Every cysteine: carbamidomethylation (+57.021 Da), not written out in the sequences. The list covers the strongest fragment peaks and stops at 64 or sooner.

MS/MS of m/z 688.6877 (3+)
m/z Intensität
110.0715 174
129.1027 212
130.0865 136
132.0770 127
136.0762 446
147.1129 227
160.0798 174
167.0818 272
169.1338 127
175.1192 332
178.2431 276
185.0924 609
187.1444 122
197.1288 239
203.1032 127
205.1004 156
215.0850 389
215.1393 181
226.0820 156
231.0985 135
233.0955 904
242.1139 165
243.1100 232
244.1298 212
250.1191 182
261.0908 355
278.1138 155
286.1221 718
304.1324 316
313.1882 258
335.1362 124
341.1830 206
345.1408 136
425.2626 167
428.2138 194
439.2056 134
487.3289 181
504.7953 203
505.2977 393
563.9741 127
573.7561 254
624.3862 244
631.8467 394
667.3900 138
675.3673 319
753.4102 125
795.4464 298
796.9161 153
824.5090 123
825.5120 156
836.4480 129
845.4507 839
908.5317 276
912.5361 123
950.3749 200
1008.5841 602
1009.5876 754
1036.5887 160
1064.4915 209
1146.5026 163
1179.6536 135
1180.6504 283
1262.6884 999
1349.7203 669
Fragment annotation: {"y1 +R": 175.1192, "y3 +HL": 425.2626, "y5 +EL": 667.3900, "y6 +Q": 795.4464, "y7 +L": 908.5317, "y8 +Q": 1036.5887, "y10 +PE": 1262.6884, "y10++": 631.8467, "y11 +S": 1349.7203, "y11++": 675.3673, "y13++ +GV": 753.4102, "y15++ +PS": 845.4507, "b2 +MT": 233.0955, "b3 +A": 304.1324, "y15-H2O++": 836.4480, "b2-H2O": 215.0850, "b3-H2O": 286.1221, "a2": 205.1004, "internal PS-H2O": 167.0818, "internal PS": 185.0924, "internal PSG": 242.1139, "internal TAA": 244.1298, "internal TAAP": 341.1830, "internal PSGVS": 428.2138, "immonium H": 110.0715}
Best match: MTAAPSGVSPEQLQELHLR [very high, 99%]
PTMs: none | Bond coverage: 12 of 18 | Precursor neutral mass: 2063.041 Da

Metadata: In terms of species, the sample is from Moorella thermoacetica ATCC 39073. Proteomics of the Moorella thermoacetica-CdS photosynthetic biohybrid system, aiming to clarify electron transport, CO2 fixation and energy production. Experimental condition: strain: ATCC 39073. Digestion of the proteins employed trypsin. Note that the data were acquired on Orbitrap Fusion Lumos with HCD fragmentation.